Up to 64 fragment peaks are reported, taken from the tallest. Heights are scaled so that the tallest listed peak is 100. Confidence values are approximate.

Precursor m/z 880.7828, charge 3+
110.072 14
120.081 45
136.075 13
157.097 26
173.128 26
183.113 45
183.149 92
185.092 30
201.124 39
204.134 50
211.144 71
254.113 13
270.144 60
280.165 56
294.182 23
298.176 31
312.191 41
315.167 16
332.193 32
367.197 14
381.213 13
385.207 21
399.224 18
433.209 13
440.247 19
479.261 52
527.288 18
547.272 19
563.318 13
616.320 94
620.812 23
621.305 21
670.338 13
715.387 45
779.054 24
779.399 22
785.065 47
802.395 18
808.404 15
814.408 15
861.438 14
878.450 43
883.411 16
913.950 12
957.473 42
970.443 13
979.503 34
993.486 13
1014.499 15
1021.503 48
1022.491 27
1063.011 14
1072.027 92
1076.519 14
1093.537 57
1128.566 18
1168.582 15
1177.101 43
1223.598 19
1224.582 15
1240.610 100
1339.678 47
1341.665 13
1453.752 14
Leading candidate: ISSPLTGASADSTLVFNTYVHFQGK, 99%
Modified residues: none | Precursor error: +1.3 ppm | Explained intensity: 83% | Protein: Angiotensinogen (AGT, G7MFR4) | Residues the ladder does not order: I1-S2, G7-A8, A10-L14, G24-K25
Identified fragments:
ion	m/z
imm H	110.072
imm F	120.081
imm Y	136.075
int(SP-CO)	157.097
a2+	173.128
b2-H2O+	183.113
int(PL-CO)	183.149
int(SP)	185.092
b2+	201.124
y2+	204.134
int(PL)	211.144
b3-H2O+	270.144
int(SPL-H2O)	280.165
int(PLT-H2O)	294.182
int(SPL)	298.176
int(PLT)	312.191
y3-NH3+	315.167
y3+	332.193
b4-H2O+	367.197
b4+	385.207
int(SPLT)	399.224
int(PLTGA)	440.247
y4+	479.261
y9++	547.272
y5+	616.320
y10++	620.812
y11++	670.338
y6+	715.387
y22+++	785.065
y7+	878.450
y16++	913.950
y17++	957.473
y8+	979.503
y19++	1021.503
y20-H2O++	1063.011
y20++	1072.027
y9-NH3+	1076.519
y9+	1093.537
y21++	1128.566
y22-NH3++	1168.582
y22++	1177.101
y10+	1240.610
y11+	1339.678

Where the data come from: Derived from Macaca mulatta. Proteolytic enzyme: trypsin. The instrument was Q Exactive, and the fragmentation method was HCD.